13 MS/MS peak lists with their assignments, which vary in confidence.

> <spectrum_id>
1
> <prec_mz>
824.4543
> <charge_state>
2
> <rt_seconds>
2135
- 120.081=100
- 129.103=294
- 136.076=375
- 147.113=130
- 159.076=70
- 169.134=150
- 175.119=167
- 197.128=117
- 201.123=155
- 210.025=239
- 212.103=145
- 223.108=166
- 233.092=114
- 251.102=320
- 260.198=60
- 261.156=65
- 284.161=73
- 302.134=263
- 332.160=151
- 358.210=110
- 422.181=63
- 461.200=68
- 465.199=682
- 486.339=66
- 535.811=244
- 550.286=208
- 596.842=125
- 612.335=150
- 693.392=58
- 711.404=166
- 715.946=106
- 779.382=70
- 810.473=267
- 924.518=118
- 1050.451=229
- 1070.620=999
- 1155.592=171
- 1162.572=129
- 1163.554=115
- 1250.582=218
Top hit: YSVDIPLDK(cam)TVVNK
Confidence: 0.25
Other contenders: YSVDIPLD(cam)KTVVNK 0.10
Observed mass: 1646.894 Da
Peak labels, assuming the first: 129.103 y1-H2O, 136.076 immonium Y, 147.113 y1, 201.123 int TV, 223.108 a2, 233.092 b2-H2O, 251.102 b2, 261.156 y2, 302.134 int SVD, 332.160 b3-H2O, 465.199 b4, 535.811 y9^2, 612.335 int PLDK(cam)T, 711.404 int PLDK(cam)TV, 1070.620 y9

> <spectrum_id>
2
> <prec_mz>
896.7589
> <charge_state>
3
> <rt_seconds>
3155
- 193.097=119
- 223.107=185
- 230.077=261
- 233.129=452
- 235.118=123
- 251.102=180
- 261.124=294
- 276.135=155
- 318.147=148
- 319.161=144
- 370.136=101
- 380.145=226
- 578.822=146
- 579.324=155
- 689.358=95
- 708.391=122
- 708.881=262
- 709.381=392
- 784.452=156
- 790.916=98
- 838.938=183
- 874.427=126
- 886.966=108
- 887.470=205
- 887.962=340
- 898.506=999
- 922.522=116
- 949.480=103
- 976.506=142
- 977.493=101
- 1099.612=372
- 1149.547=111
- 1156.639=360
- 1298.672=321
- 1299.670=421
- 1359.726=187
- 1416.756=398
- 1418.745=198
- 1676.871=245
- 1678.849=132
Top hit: NDTGFQEGYPYPYPHTLYLLD(cam)K
Confidence: 0.35
Observed mass: 2687.255 Da
Peak labels: 230.077 b2, 318.147 int GYP, 319.161 y2, 370.136 b4-H2O, 578.822 y9^2, 579.324 y9^2 M+1, 708.391 y5, 708.881 y11^2, 709.381 y11^2 M+1, 838.938 y13^2, 922.522 y7, 1156.639 y9, 1416.756 y11, 1676.871 y13

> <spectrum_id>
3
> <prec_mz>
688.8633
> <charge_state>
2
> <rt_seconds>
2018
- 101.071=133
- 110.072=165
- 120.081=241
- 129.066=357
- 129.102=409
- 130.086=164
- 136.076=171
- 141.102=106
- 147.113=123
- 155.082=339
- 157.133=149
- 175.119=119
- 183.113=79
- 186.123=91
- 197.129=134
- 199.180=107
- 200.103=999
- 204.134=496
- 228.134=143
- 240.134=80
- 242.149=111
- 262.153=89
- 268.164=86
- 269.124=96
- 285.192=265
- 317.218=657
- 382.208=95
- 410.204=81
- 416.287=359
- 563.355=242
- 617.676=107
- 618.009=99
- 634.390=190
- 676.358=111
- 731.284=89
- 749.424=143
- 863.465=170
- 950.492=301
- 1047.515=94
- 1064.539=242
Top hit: unassigned
Observed mass: 1375.712 Da

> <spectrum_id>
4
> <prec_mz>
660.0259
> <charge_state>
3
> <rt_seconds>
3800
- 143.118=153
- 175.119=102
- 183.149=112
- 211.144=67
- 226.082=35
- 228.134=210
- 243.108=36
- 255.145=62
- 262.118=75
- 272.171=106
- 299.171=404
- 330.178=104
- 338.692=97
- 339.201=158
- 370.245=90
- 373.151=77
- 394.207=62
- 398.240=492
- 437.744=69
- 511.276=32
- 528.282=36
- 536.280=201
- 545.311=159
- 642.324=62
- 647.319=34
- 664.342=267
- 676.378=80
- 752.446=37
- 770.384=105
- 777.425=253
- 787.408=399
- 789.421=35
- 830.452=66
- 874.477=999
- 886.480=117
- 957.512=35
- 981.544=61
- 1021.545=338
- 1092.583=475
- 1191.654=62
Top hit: (cam)-LGAVFNQVAFPLQYTPR
Confidence: 0.70
Observed mass: 1977.056 Da
Peak labels: 143.118 a1, 175.119 y1, 183.149 int PL-CO, 211.144 int PL, 228.134 b2, 243.108 int NQ, 255.145 y2-NH3, 262.118 int FN, 272.171 y2, 299.171 b3, 339.201 int PLQ, 370.245 a4, 398.240 b4, 437.744 y7^2, 511.276 y8^2, 536.280 y4, 545.311 b5, 642.324 b6-NH3, 647.319 y5-NH3, 664.342 y5, 770.384 b7-NH3, 777.425 y6, 787.408 b7, 874.477 y7, 886.480 b8, 957.512 b9, 1021.545 y8, 1092.583 y9, 1191.654 y10

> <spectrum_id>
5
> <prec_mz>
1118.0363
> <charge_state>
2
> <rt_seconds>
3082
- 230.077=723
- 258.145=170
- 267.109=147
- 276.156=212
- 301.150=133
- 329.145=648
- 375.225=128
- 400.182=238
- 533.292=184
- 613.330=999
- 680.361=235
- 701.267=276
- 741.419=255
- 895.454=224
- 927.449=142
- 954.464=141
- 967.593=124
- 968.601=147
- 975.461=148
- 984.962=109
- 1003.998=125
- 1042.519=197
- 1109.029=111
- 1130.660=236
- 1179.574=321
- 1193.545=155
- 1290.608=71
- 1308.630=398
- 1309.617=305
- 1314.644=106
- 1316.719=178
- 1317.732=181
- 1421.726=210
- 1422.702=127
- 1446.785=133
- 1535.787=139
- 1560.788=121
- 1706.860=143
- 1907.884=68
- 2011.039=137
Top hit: (cam)-GDVAEGDLIEHFSQFGTVEK
Confidence: 0.70
Observed mass: 2234.058 Da
Peak labels: 230.077 b2, 258.145 y2-H2O, 267.109 int EH, 276.156 y2, 301.150 a3, 329.145 b3, 375.225 y3, 400.182 b4, 533.292 y5, 680.361 y6, 701.267 b7, 895.454 y8, 927.449 b9, 1042.519 y9, 1109.029 precursor-H2O^2, 1179.574 y10, 1193.545 b11, 1290.608 y11-H2O, 1308.630 y11, 1421.726 y12, 1706.860 y15

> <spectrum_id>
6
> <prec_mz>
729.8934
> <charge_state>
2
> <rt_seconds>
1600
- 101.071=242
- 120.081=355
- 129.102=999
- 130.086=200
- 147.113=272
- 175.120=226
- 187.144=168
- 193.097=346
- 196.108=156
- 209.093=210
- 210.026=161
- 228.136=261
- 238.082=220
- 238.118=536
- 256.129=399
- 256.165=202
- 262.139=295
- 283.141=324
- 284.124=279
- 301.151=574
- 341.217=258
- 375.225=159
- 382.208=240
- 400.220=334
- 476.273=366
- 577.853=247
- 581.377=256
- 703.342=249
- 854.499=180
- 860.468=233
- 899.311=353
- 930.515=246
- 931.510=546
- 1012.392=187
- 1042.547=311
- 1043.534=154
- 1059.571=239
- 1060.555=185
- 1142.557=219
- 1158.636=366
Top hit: DK(cam)VQAGDVITIDK
Confidence: 0.35
Other contenders: (cam)-DKVQAGDVITIDK 0.25; D(cam)KVQAGDVITIDK 0.15
Observed mass: 1457.772 Da
Peak labels, assuming the first: 101.071 immonium Q, 129.102 y1-H2O, 130.086 y1-NH3, 147.113 y1, 228.136 int VQ, 262.139 y2, 283.141 b2-H2O, 284.124 b2-NH3, 301.151 b2, 375.225 y3, 382.208 b3-H2O, 400.220 b3, 476.273 y4, 860.468 y8, 931.510 y9, 1042.547 y10-NH3, 1059.571 y10, 1158.636 y11

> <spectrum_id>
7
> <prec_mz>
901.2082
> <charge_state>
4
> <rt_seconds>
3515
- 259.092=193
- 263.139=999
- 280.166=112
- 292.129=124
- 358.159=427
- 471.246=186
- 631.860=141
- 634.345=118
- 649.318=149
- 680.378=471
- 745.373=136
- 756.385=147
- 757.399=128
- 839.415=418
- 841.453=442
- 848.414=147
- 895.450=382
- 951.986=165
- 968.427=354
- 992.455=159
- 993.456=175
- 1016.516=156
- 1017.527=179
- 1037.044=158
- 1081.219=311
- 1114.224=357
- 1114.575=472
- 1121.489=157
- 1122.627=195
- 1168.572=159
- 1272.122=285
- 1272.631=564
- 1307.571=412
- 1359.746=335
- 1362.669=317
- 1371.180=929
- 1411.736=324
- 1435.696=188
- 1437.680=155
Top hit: VYVEELKPTPEGDLEILLQKWENGEC(cam)AQK(cm)K
Confidence: 0.25
Observed mass: 3600.804 Da
Peak labels: 263.139 b2, 358.159 int VEE, 471.246 b8-NH3^2, 848.414 y21^3, 895.450 y14^2, 951.986 y15^2, 992.455 y8, 993.456 y8 M+1, 1016.516 y16^2, 1121.489 y9, 1272.122 y21^2, 1272.631 y21^2 M+1, 1307.571 y10, 1362.669 y23-NH3^2, 1371.180 y23^2

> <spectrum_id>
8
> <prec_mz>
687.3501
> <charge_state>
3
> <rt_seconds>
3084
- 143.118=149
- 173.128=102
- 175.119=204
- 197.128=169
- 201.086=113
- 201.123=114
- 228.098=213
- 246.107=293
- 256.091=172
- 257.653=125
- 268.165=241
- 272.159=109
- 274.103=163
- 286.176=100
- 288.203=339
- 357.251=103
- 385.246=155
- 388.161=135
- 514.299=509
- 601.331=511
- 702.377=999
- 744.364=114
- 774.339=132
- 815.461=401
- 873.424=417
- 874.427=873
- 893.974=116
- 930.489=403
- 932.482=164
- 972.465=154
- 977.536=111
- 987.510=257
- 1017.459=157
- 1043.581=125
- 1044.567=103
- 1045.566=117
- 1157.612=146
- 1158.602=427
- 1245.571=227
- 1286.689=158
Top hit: (cam)-SESWNLKDLDITSPELR
Confidence: 0.70
Other contenders: SE(cam)SWNLKDLDITSPELR 0.05
Observed mass: 2059.028 Da
Peak labels, assuming the first: 175.119 y1, 246.107 a2, 256.091 b2-H2O, 257.653 y4^2, 274.103 b2, 288.203 y2, 388.161 int SWN, 514.299 y4, 601.331 y5, 702.377 y6, 774.339 b6, 815.461 y7, 893.974 y15^2, 930.489 y8, 1017.459 b8, 1043.581 y9, 1158.602 y10, 1245.571 b10, 1286.689 y11

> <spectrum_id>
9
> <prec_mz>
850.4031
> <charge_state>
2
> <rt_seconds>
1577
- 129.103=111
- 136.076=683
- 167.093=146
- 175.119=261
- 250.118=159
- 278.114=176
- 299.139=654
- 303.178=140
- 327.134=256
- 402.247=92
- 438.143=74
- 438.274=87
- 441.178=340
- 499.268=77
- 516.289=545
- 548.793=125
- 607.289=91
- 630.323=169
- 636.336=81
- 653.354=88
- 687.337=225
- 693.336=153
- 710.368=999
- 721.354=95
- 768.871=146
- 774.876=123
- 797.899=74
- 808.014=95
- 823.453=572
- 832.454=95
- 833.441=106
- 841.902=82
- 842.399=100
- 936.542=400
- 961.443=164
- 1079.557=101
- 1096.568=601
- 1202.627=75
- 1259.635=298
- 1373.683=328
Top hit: YYNYC(cam)LIH(cam)NVQR
Confidence: 0.75
Observed mass: 1698.792 Da
Peak labels: 136.076 immonium Y, 175.119 y1, 250.118 int YN-CO, 278.114 int YN, 299.139 a2, 303.178 y2, 327.134 b2, 402.247 y3, 438.143 int NYC(cam), 441.178 b3, 499.268 y4-NH3, 516.289 y4, 548.793 y8^2, 630.323 y9^2, 687.337 y10^2, 693.336 y5-NH3, 710.368 y5, 768.871 y11^2, 823.453 y6, 841.902 precursor-NH3^2, 842.399 precursor-NH3^2 M+1, 936.542 y7, 1079.557 y8-NH3, 1096.568 y8, 1259.635 y9, 1373.683 y10

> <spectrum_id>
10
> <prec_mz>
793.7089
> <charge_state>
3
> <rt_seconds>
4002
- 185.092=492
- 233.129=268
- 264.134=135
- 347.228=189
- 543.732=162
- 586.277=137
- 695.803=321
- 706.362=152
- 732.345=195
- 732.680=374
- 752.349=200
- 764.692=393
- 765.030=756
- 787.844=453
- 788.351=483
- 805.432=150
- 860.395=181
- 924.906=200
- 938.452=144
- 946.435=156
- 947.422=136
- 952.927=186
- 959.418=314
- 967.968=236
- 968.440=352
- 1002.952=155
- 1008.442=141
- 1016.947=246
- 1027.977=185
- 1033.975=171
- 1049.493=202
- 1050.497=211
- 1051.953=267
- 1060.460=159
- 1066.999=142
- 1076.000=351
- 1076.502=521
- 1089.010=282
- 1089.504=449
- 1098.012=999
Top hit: SPPYTAFLGNLPYDVTEESIK + a calcium ion in place of two protons (+37.947 Da) (site open)
Confidence: 0.40
Observed mass: 2378.105 Da
Peak labels: 185.092 b2, 264.134 b3-H2O, 347.228 y3, 706.362 y6, 732.345 y19^3, 732.680 y19^3 M+1, 805.432 y7, 967.968 y17^2, 1049.493 y18^2, 1089.010 y19-H2O^2, 1089.504 y19-NH3^2, 1098.012 y19^2

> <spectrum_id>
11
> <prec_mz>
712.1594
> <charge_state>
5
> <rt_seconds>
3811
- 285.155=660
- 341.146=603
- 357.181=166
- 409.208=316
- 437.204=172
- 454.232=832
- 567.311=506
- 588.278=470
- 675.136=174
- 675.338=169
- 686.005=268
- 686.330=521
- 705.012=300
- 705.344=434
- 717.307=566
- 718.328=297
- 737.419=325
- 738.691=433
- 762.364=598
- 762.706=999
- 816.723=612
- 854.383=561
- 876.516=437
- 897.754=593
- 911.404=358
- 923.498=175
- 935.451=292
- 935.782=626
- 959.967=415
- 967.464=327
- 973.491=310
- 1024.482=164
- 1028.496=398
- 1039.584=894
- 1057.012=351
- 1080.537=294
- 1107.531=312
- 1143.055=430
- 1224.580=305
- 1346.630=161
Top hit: VSPNELILGWYATGHDITEH(cam)SVLIHEYYSR
Confidence: 0.20
Other contenders: VSPNELILGWYATGHDITE(cam)HSVLIHEYYSR 0.05; VSPNELILGWYATGHD(cam)ITEHSVLIHEYYSR 0.05
Observed mass: 3555.761 Da
Peak labels, assuming the first: 341.146 int PNE, 454.232 int PNEL, 567.311 int PNELI, 588.278 y4, 686.005 y16^3, 705.012 y17^3, 705.344 y17^3 M+1, 738.691 y18^3, 762.364 y19^3, 816.723 y20^3, 854.383 y6, 897.754 y22^3, 935.451 y23^3, 935.782 y23^3 M+1, 959.967 y15^2, 967.464 y7, 1028.496 y16^2, 1057.012 y17^2, 1080.537 y8, 1107.531 y18^2, 1143.055 y19^2, 1224.580 y20^2

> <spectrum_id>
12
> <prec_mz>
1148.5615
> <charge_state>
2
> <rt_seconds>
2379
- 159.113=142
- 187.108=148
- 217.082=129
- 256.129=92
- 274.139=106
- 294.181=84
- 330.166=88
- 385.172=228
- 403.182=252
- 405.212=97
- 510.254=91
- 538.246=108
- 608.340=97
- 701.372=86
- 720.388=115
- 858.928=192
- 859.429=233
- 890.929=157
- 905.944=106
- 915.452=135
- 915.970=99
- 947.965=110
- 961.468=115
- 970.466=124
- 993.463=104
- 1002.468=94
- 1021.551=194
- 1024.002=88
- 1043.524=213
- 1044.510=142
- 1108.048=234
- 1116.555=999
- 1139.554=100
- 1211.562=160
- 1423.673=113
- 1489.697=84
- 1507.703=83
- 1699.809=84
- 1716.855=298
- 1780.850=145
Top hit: SVSELPIM(ox)HQDWLNGKEFK with a sodium ion in place of a proton (+21.982 Da) (unlocalised)
Confidence: 0.40
Observed mass: 2295.108 Da
Peak labels: 159.113 a2, 187.108 b2, 256.129 b3-H2O, 274.139 b3, 294.181 y2, 330.166 int SEL, 385.172 b4-H2O, 403.182 b4, 405.212 y3-H2O, 608.340 y5, 858.928 y14-CH4SO^2, 859.429 y14-CH4SO^2 M+1, 890.929 y14^2, 993.463 b17-NH3^2, 1021.551 y8, 1116.555 precursor-CH4SO^2, 1139.554 precursor-H2O^2, 1211.562 b11-CH4SO, 1423.673 y11, 1716.855 y14-CH4SO, 1780.850 y14

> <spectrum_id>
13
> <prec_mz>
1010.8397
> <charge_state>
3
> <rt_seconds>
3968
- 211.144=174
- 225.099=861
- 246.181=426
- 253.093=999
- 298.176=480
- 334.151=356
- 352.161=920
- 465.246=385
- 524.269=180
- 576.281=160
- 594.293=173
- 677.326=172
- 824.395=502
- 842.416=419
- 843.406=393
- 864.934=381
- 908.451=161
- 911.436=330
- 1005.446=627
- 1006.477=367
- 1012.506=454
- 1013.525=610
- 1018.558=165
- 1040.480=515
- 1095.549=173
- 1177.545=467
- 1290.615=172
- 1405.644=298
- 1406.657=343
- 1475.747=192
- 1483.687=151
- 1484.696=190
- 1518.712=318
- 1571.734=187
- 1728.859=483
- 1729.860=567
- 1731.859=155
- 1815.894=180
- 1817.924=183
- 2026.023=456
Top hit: N(deam)HVLETFYPISPIIDLHEC(cam)NIYDVK
Confidence: 0.98
Error: +4.2 ppm
Observed mass: 3029.497 Da
Peak labels: 211.144 int PI, 225.099 a2, 246.181 y2, 253.093 b2, 298.176 int PIS, 334.151 b3-H2O, 352.161 b3, 465.246 b4, 524.269 y4, 576.281 b5-H2O, 594.293 b5, 677.326 b6-H2O, 824.395 b7-H2O, 842.416 b7, 864.934 y14^2, 908.451 y15^2, 911.436 y7, 1013.525 y17^2, 1040.480 y8, 1177.545 y9, 1290.615 y10, 1405.644 y11, 1406.657 y11 M+1, 1518.712 y12, 1728.859 y14, 1729.860 y14 M+1, 1815.894 y15, 2026.023 y17

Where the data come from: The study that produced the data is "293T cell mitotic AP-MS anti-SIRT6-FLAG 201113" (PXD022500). organism=Homo sapiens. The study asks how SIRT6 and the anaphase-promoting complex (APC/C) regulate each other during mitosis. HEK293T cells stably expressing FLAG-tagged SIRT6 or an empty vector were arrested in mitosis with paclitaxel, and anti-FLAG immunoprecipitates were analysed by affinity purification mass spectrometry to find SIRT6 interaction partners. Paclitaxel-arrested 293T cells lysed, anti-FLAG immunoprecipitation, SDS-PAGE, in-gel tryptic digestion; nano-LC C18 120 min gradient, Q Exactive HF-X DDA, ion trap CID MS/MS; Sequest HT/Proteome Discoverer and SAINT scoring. Experimental condition: strain: HEK293T; material: cells; treatment: paclitaxel (mitotic arrest); time: mitosis; medium: DMEM with 10% fetal bovine serum; extract: anti-FLAG immunoprecipitation, in-gel digest. The proteins were cleaved with trypsin. Fragmentation was done with HCD.